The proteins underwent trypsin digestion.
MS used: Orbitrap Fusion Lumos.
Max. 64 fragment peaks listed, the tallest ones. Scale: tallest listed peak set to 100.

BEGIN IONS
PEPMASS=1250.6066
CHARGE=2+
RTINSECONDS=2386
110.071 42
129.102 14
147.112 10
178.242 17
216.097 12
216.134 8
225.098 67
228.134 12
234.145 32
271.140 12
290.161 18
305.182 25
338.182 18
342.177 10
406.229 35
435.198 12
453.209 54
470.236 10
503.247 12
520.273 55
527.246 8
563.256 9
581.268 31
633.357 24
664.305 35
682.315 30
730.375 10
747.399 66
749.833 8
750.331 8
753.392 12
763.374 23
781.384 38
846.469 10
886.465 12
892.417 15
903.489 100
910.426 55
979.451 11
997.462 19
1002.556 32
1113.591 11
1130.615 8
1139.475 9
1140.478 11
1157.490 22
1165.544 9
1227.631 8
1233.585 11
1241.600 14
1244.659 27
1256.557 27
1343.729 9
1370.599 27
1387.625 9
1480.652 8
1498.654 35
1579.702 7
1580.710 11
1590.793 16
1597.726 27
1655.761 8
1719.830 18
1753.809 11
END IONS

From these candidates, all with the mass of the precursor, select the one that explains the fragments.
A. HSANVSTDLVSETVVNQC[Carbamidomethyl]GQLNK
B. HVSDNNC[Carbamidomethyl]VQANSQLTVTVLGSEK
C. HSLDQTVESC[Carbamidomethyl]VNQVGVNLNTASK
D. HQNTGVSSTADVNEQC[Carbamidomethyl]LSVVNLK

C - HSLDQTVESC[Carbamidomethyl]VNQVGVNLNTASK. Count of matched b and y ions: 2 for A, 1 for B, 30 for C and 1 for D.

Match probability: 99%
What each peak is: imm(H) = 110.071, y1-H2O = 129.102, y1 = 147.112, int. NT = 216.097, y2-H2O = 216.134, b2 = 225.098, int. QV = 228.134, y2 = 234.145, int. GVN = 271.140, y3 = 305.182, b3 = 338.182, int. VNQ = 342.177, y4 = 406.229, b4-H2O = 435.198, b4 = 453.209, y5-NH3 = 503.247, y5 = 520.273, b5-H2O = 563.256, b5 = 581.268, y6 = 633.357, b6-H2O = 664.305, b6 = 682.315, y7-NH3 = 730.375, y7 = 747.399, b13++ = 749.833, b13++ isotope = 750.331, a7 = 753.392, b7-H2O = 763.374, b7 = 781.384, y8 = 846.469, y9-NH3 = 886.465, b8-H2O = 892.417, y9 = 903.489, b8 = 910.426, b9-H2O = 979.451, b9 = 997.462, y10 = 1002.556, y11-NH3 = 1113.591, y11 = 1130.615, b10-H2O = 1139.475, b10-H2O isotope = 1140.478, b10 = 1157.490, y12-NH3 = 1227.631, p-H2O++ = 1241.600, y12 = 1244.659, b11 = 1256.557, y13 = 1343.729, b12 = 1370.599, b13-H2O = 1480.652, b13 = 1498.654, b14-NH3 = 1580.710, y15 = 1590.793, b14 = 1597.726, y16 = 1719.830, b16 = 1753.809